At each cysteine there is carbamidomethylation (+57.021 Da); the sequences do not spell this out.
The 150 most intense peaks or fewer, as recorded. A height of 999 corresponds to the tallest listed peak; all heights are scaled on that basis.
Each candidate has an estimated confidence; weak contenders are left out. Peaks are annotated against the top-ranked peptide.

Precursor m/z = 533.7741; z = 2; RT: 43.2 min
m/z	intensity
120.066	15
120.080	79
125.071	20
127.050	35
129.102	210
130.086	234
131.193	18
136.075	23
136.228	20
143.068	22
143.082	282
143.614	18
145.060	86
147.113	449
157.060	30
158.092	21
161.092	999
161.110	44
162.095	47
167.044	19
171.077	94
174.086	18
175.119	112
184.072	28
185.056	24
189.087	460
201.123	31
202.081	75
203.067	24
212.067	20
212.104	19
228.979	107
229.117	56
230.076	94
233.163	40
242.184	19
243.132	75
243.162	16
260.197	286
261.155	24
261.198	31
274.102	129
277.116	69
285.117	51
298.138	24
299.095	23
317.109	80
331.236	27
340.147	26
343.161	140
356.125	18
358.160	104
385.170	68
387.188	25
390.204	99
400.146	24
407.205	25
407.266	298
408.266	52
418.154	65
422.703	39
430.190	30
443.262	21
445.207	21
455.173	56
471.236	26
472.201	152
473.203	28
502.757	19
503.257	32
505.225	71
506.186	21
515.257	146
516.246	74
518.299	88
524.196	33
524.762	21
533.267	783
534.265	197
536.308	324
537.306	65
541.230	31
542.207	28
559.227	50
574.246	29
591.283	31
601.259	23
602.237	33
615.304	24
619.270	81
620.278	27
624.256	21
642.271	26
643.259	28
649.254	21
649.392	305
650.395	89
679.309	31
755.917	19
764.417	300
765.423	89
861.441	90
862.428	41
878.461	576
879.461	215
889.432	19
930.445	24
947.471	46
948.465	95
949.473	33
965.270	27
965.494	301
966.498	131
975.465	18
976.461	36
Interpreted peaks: 147.11 -> y1 | 260.20 -> y2 | 407.27 -> y3 | 536.31 -> y4 | 649.39 -> y5 | 764.42 -> y6 | 878.46 -> y7 | 965.49 -> y8 | 189.09 -> b2 | 418.15 -> b4 | 129.10 -> y1-H2O | 130.09 -> y1-NH3 | 518.30 -> y4-H2O | 861.44 -> y7-NH3 | 948.47 -> y8-NH3 | 171.08 -> b2-H2O | 285.12 -> b3-H2O | 400.15 -> b4-H2O | 642.27 -> b6-H2O | 643.26 -> b6-NH3 | 161.09 -> a2 | 174.09 -> int(SN-CO) | 184.07 -> int(SN-H2O) | 201.12 -> int(DL-CO) | 202.08 -> int(SN) | 229.12 -> int(DL) | 230.08 -> int(ND) | 243.13 -> int(LE) | 277.12 -> int(EF) | 317.11 -> int(SND) | 343.16 -> int(NDL) | 358.16 -> int(DLE) | 390.20 -> int(LEF) | 430.19 -> int(SNDL) | 472.20 -> int(NDLE) | 120.08 -> imm(F) | 162.10 -> a2 iso1 | 261.20 -> y2 iso1 | 408.27 -> y3 iso1 | 473.20 -> int(NDLE) iso1 | 650.40 -> y5 iso1 | 765.42 -> y6 iso1 | 879.46 -> y7 iso1 | 949.47 -> y8-NH3 iso1 | 966.50 -> y8 iso1
Peptide: TSNDLEFLK, probability 99%
Calculated monoisotopic mass: 1065.5342 Da | Share of listed intensity explained: 66% | Bonds covered: 8 of 8 | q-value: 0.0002 | Measured neutral mass: 1065.534 Da

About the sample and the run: Digested with trypsin. Data were collected with HCD fragmentation on Orbitrap Exploris 480.